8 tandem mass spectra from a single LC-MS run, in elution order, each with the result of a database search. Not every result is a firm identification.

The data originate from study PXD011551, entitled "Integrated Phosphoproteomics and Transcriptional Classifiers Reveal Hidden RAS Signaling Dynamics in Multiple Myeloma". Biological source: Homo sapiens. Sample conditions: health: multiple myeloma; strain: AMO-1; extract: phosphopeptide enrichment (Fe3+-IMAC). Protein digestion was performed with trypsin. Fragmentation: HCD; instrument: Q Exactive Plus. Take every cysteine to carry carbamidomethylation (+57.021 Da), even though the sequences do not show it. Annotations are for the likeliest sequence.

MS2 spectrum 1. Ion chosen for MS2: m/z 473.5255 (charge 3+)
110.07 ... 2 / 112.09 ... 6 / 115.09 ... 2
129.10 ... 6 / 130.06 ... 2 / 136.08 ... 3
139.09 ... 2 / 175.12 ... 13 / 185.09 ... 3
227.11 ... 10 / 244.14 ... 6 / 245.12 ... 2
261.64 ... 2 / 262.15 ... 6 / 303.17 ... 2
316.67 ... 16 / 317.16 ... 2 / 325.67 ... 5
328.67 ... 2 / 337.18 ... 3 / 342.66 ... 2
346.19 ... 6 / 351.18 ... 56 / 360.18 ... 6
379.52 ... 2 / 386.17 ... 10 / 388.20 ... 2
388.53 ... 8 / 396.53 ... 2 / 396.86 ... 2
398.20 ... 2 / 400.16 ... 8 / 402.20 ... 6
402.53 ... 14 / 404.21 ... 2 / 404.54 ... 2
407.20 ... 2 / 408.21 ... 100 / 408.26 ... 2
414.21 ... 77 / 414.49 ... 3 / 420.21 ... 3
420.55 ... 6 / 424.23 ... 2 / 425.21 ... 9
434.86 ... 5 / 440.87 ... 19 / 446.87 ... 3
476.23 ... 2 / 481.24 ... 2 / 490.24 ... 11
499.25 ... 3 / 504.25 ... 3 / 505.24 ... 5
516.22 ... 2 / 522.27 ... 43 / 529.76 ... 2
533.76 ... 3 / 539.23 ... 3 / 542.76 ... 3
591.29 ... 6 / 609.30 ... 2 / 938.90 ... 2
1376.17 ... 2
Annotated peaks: 522.27 = y4+ | 440.87 = parent-H3PO4+++ | 316.67 = b5-H3PO4++ | 175.12 = y1+ | 227.11 = b2-NH3+ | 425.21 = y3+ | 400.16 = b6-H3PO4++ | 112.09 = Imm-R-NH3 | 262.15 = y2+ | 591.29 = y5-H3PO4+ | 244.14 = b2+ | 505.24 = y4-NH3+ | 539.23 = y8-H3PO4++ | 136.08 = Imm-Y | 504.25 = y4-H2O+ | 261.64 = y4++ | 245.12 = y2-NH3+
Potential peptides:
#1 SRYS(+79.97)RS(+79.97)PYSR | 0.98
Modifications: phosphorylation on S4 and phosphorylation on S6; Chemical formula: C53H85N19O23P2; Mass error: +0.4 ppm; From protein: Serine/arginine-rich splicing factor 8 (SRSF8, Q9BRL6); Observed mass: 1417.555 Da; Order not shown by the fragments: S1-R2, Y3-S6

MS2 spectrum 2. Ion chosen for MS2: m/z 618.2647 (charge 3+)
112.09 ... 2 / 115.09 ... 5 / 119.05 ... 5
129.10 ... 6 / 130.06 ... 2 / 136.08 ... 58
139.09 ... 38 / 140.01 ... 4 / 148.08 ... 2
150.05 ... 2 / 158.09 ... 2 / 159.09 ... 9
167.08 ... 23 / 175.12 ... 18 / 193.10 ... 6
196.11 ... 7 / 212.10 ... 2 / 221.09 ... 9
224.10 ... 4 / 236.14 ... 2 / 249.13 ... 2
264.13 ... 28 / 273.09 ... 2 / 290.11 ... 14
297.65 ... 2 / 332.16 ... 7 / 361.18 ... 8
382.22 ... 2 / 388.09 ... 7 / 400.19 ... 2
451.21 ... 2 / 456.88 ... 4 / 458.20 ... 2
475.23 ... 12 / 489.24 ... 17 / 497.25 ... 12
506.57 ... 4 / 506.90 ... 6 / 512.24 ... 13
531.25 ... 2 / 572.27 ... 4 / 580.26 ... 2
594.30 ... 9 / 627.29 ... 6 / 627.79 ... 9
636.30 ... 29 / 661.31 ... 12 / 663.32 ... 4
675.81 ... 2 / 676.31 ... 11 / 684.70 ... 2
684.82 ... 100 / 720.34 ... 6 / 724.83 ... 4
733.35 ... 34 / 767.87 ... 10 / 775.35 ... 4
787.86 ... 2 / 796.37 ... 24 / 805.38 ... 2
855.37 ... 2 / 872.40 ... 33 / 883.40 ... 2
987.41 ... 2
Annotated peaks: 684.82 = y11++ | 136.08 = Imm-Y | 733.35 = y12++ | 872.40 = y7+ | 636.30 = y10++ | 796.37 = y14-H3PO4++ | 175.12 = y1+ | 489.24 = y12+++ | 290.11 = b3-H3PO4+ | 475.23 = y4+ | 497.25 = int(PQRD) | 661.31 = y5+ | 676.31 = y11-NH3++ | 767.87 = y13-H3PO4++ | 159.09 = Imm-W | 221.09 = b2+ | 627.79 = y10-NH3++ | 594.30 = int(PPQRD) | 361.18 = y3+ | 388.09 = b3+ | 627.29 = y10-H2O++ | 193.10 = a2+ | 775.35 = y6+ | 724.83 = y12-NH3++ | 572.27 = y9++ | 158.09 = y1-NH3+ | 400.19 = int(QRD) | 382.22 = int(PQR) | 675.81 = y11-H2O++ | 458.20 = y4-NH3+ | 855.37 = y7-NH3+ | 212.10 = int(PN) | 112.09 = Imm-R-NH3
Potential peptides:
#1 YGS(+79.97)PPQRDPNWNGER | 0.99
Modifications: phosphorylation on S3; Chemical formula: C76H110N25O28P; Mass error: +1.8 ppm; From protein: Protein CASC3 (CASC3, O15234); Observed mass: 1851.772 Da; Order not shown by the fragments: Y1-G2, R7-D8, G13-E14

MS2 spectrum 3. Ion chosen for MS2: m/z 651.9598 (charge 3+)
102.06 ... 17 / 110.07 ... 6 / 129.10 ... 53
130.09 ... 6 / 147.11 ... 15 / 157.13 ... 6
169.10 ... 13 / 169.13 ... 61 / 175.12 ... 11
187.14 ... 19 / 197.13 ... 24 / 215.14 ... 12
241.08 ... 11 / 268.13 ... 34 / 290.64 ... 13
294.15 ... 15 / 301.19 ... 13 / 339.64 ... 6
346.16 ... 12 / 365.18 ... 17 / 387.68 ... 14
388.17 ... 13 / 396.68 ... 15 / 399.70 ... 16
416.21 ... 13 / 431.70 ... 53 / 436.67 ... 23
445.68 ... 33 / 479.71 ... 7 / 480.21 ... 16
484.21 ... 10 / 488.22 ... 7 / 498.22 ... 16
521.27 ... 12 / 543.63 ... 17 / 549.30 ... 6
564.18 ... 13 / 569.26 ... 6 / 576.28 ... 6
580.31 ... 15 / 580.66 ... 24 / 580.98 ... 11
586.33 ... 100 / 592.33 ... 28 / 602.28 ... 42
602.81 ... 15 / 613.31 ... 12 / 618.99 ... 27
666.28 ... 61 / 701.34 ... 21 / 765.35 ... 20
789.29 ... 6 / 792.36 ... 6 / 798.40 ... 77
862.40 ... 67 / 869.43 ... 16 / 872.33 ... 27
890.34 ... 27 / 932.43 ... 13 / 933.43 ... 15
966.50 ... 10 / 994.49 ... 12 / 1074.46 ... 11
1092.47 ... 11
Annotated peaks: 798.40 = y8-CH4SO+ | 862.40 = y8+ | 666.28 = y6+ | 431.70 = y8++ | 129.10 = y1-H2O+ | 602.28 = y6-CH4SO+ | 445.68 = b7-H2O++ | 890.34 = b7-H2O+ | 701.34 = y7-CH4SO+ | 765.35 = y7+ | 102.06 = a1+ | 365.18 = y3+ | 399.70 = y8-CH4SO++ | 498.22 = int(PVGED) | 869.43 = y9-CH4SO+ | 480.21 = y4+ | 147.11 = y1+ | 933.43 = y9+ | 294.15 = y2+ | 416.21 = y4-CH4SO+ | 564.18 = b4-H2O+ | 301.19 = y3-CH4SO+ | 994.49 = b9-H3PO4+ | 1074.46 = b9-H2O+ | 1092.47 = b9+ | 241.08 = b2-H2O+ | 484.21 = b4-H3PO4+ | 130.09 = y1-NH3+ | 569.26 = int(PVGEDA) | 789.29 = b6-H2O+
Potential peptides:
#1 EERS(+79.97)PQTLAPVGEDAM(+15.99)K | 0.98
Modifications: phosphorylation on S4 and oxidation on M16; Chemical formula: C77H129N22O33PS; Mass error: +1.3 ppm; From protein: Symplekin (SYMPK, Q92797); Observed mass: 1952.858 Da; Order not shown by the fragments: E1-L8, G12-E13

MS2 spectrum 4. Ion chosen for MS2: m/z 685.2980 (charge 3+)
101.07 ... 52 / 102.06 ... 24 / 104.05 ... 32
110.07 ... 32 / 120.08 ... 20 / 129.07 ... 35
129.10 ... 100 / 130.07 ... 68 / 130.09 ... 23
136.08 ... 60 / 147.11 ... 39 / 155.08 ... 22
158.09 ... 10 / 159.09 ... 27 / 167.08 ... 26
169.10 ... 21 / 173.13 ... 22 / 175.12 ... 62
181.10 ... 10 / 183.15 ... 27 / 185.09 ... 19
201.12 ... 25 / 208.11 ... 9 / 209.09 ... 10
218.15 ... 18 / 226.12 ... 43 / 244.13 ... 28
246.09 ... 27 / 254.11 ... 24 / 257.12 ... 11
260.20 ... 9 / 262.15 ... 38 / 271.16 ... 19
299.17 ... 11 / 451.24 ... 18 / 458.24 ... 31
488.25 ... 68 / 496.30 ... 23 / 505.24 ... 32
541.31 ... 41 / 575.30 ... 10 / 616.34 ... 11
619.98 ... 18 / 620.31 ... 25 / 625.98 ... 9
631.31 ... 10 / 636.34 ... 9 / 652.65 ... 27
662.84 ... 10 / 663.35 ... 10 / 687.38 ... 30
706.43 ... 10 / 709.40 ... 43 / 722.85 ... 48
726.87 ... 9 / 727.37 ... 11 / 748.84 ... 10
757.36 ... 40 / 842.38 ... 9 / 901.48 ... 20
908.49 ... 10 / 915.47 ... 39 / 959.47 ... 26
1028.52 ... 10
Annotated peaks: 488.25 = y4+ | 175.12 = y1+ | 101.07 = a2+ | 722.85 = y14++ | 757.36 = y15-H3PO4++ | 915.47 = y8+ | 262.15 = y2+ | 129.07 = b2+ | 104.05 = Imm-M | 458.24 = y8++ | 687.38 = y6+ | 159.09 = Imm-W | 652.65 = parent-H3PO4+++ | 102.06 = Imm-E | 616.34 = y5+ | 257.12 = b4+ | 158.09 = y1-NH3+
Potential peptides:
#1 GAAGWS(+79.97)PSSSGNPMAKPESR | 0.95
Modifications: phosphorylation on S6; Chemical formula: C82H129N26O32PS; Mass error: -0.1 ppm; From protein: Peroxynitrite isomerase THAP4 (THAP4, Q8WY91); Observed mass: 2052.872 Da; Order not shown by the fragments: G1-A2, A3-G4, W5-S6, P7-N12, P13-M14, P17-E18

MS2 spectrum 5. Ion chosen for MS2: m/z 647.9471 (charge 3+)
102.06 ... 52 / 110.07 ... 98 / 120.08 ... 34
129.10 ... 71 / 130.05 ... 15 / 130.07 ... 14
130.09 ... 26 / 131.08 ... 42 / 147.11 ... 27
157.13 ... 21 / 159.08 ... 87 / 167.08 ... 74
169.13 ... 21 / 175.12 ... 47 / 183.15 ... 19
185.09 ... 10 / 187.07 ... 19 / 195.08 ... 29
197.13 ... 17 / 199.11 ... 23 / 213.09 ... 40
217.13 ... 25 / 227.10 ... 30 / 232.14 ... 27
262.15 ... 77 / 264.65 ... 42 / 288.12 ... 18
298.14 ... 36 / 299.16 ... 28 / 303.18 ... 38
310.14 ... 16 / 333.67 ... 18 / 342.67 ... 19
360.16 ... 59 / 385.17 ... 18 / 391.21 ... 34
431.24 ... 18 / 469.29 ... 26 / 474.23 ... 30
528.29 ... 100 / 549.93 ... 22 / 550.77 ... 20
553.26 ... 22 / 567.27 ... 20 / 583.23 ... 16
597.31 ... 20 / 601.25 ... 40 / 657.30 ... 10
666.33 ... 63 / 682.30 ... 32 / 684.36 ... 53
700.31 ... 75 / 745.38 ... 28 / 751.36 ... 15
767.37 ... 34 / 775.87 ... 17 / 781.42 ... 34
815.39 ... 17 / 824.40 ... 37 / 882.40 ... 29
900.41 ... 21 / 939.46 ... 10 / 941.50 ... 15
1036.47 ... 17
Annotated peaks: 528.29 = y5+ | 700.31 = b7+ | 360.16 = int(PFD) | 102.06 = Imm-E | 175.12 = y1+ | 264.65 = y5++ | 601.25 = int(PEASSE) | 303.18 = y3+ | 298.14 = int(PEA) | 120.08 = Imm-F | 682.30 = b7-H2O+ | 299.16 = y6-H3PO4++ | 232.14 = y2+ | 553.26 = b6-H2O+ | 900.41 = y9-H3PO4+ | 169.13 = a2+ | 597.31 = y6-H3PO4+ | 342.67 = y7-H3PO4++ | 288.12 = int(EAS) | 431.24 = y4+ | 385.17 = int(PEAS) | 197.13 = b2+
Potential peptides:
#1 VPEASSEPFDTSS(+79.97)PQAGR | 0.95
Modifications: phosphorylation on S13; Chemical formula: C78H121N22O34P; Mass error: +2.1 ppm; From protein: Zinc fingers and homeoboxes protein 3 (ZHX3, Q9H4I2); Observed mass: 1940.819 Da; Order not shown by the fragments: V1-P2, E3-E7, P8-S13

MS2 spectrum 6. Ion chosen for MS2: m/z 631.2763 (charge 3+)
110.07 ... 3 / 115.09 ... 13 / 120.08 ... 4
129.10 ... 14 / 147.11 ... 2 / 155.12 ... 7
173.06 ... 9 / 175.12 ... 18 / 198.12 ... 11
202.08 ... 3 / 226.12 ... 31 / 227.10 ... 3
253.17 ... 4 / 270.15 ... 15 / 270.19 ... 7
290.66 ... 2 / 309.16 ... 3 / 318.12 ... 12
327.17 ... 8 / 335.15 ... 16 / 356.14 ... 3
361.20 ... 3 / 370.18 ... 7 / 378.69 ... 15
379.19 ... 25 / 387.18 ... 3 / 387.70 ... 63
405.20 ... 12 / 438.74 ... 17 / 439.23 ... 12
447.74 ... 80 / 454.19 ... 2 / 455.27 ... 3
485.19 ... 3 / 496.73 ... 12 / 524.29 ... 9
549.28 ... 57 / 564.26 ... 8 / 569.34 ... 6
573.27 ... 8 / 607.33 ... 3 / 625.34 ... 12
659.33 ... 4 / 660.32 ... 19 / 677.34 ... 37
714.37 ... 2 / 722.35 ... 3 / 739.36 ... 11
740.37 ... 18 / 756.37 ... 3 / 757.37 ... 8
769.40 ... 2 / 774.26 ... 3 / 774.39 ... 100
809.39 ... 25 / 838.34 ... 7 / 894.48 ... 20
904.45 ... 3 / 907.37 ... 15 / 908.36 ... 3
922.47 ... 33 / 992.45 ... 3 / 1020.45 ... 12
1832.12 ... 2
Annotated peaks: 774.39 = y6+ | 387.70 = y6++ | 549.28 = y4+ | 677.34 = y5+ | 226.12 = int(PQ) | 379.19 = y6-NH3++ | 660.32 = y5-NH3+ | 175.12 = y1+ | 740.37 = b7-H3PO4+ | 335.15 = y2+ | 378.69 = y6-H2O++ | 907.37 = b8-H3PO4+ | 1020.45 = b9-H3PO4+ | 625.34 = b6-H3PO4+ | 318.12 = y2-NH3+ | 198.12 = int(PQ-CO) | 524.29 = b5-H3PO4+ | 757.37 = y6-NH3+ | 327.17 = int(PQT) | 270.19 = b2+ | 838.34 = b7+ | 253.17 = b2-NH3+ | 659.33 = y5-H2O+ | 309.16 = int(PQT-H2O) | 455.27 = b4+ | 454.19 = b8-H3PO4++
Potential peptides:
#1 LRGQS(+79.97)TDS(+79.97)LPQTICR | 0.85
#2 LRGQST(+79.97)DS(+79.97)LPQTICR | 0.15
Same sequence; the site is what is uncertain.
Modifications: phosphorylation on S5 and phosphorylation on S8; Chemical formula: C70H124N24O31P2S; Mass error: +0.6 ppm; From protein: FERM domain-containing protein 6 (FRMD6, Q96NE9); Observed mass: 1890.807 Da; Order not shown by the fragments: L1-R2, G3-Q4, S5-D7, S8-L9, T12-I13

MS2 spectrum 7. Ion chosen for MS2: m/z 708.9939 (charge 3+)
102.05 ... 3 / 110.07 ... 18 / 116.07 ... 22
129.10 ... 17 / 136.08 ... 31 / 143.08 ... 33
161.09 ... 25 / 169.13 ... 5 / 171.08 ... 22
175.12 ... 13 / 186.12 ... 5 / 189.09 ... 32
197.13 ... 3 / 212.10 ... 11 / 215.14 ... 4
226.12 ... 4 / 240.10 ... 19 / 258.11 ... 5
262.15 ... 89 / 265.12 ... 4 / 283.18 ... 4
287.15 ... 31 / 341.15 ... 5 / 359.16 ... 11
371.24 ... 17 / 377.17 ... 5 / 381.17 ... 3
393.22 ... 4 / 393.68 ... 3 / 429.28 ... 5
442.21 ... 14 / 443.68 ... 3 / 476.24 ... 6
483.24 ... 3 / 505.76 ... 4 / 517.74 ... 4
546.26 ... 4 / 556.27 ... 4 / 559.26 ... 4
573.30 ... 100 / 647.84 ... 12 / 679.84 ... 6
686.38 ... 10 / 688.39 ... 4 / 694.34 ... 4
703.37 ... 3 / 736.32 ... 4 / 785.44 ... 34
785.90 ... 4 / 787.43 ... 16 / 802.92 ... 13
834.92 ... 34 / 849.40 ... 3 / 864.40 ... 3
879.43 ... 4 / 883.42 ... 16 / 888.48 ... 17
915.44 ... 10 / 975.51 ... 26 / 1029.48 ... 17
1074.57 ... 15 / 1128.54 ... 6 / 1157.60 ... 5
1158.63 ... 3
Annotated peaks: 573.30 = y5+ | 262.15 = y2+ | 834.92 = y15++ | 189.09 = b2+ | 287.15 = y5++ | 975.51 = y9+ | 161.09 = a2+ | 171.08 = b2-H2O+ | 110.07 = Imm-H | 888.48 = y8+ | 787.43 = y7+ | 883.42 = b17-H3PO4++ | 1074.57 = y10+ | 175.12 = y1+ | 802.92 = y15-CH4SO++ | 647.84 = y12-CH4SO++ | 212.10 = int(PN) | 359.16 = b4-H3PO4+ | 686.38 = y6+ | 679.84 = y12++ | 476.24 = y4+ | 169.13 = int(PV-CO) | 258.11 = b3-H2O+ | 377.17 = y3+ | 215.14 = int(TL) | 556.27 = y5-NH3+ | 443.68 = b8-H2O++ | 197.13 = int(PV) | 483.24 = int(VHM(+15.99)V)
Potential peptides:
#1 STST(+79.97)PNVHM(+15.99)VSTTLPVDSR | 0.50
#2 STS(+79.97)TPNVHM(+15.99)VSTTLPVDSR | 0.35
#3 S(+79.97)TSTPNVHM(+15.99)VSTTLPVDSR | 0.10
#4 ST(+79.97)STPNVHM(+15.99)VSTTLPVDSR | 0.05
Same sequence; the site is what is uncertain.
From protein: RAF proto-oncogene serine/threonine-protein kinase (RAF1, P04049); Observed mass: 2123.960 Da

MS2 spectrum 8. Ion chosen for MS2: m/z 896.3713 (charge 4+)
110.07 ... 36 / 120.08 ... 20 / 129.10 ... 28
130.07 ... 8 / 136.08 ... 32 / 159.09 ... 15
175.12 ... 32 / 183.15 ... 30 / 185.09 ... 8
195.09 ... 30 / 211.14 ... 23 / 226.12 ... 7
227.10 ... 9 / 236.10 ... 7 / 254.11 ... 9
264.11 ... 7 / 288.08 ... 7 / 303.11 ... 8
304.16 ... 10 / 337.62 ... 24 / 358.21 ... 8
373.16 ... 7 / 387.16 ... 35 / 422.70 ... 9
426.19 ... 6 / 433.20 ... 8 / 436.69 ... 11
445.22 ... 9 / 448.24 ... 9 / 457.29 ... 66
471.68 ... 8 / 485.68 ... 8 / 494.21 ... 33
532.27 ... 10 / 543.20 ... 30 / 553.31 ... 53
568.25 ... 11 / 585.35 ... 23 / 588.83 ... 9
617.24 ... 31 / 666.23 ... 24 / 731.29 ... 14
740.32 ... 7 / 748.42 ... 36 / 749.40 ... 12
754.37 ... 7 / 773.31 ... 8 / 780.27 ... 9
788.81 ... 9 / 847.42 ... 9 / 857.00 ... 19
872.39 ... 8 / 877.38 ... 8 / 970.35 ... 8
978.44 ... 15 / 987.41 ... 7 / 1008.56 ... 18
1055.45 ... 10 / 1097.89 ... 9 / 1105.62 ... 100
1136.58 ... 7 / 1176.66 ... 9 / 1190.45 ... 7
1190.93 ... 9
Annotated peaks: 1105.62 = y9+ | 457.29 = y4+ | 553.31 = y9++ | 110.07 = Imm-H | 387.16 = b7-H3PO4++ | 494.21 = b9-H3PO4++ | 175.12 = y1+ | 136.08 = Imm-Y | 617.24 = b11-H3PO4++ | 195.09 = b2+ | 183.15 = int(PL-CO) | 543.20 = b9++ | 666.23 = b11++ | 337.62 = b6-H3PO4++ | 211.14 = int(PL) | 585.35 = y5+ | 120.08 = Imm-F | 1008.56 = y8+ | 731.29 = b13-H3PO4++ | 436.69 = b8-H3PO4++ | 588.83 = y10++ | 788.81 = b14-H3PO4++ | 448.24 = y7++ | 1097.89 = b20-H3PO4++ | 358.21 = int(PLF) | 485.68 = b8++ | 970.35 = b8+ | 303.11 = b5++ | 773.31 = b7-H3PO4+ | 987.41 = b9-H3PO4+ | 288.08 = int(DDG) | 1190.45 = b22-H3PO4++ | 264.11 = b3-H3PO4+ | 226.12 = int(QP)
Potential peptides:
#1 HGS(+79.97)SRS(+79.97)VVDMDLDDTDDGDDNAPLFYQPGKR | 0.55
#2 HGSS(+79.97)RS(+79.97)VVDMDLDDTDDGDDNAPLFYQPGKR | 0.30
#3 HGS(+79.97)S(+79.97)RSVVDMDLDDTDDGDDNAPLFYQPGKR | 0.15
Same sequence; the site is what is uncertain.
From protein: E3 ubiquitin-protein ligase UBR5 (UBR5, O95071); Observed mass: 3581.456 Da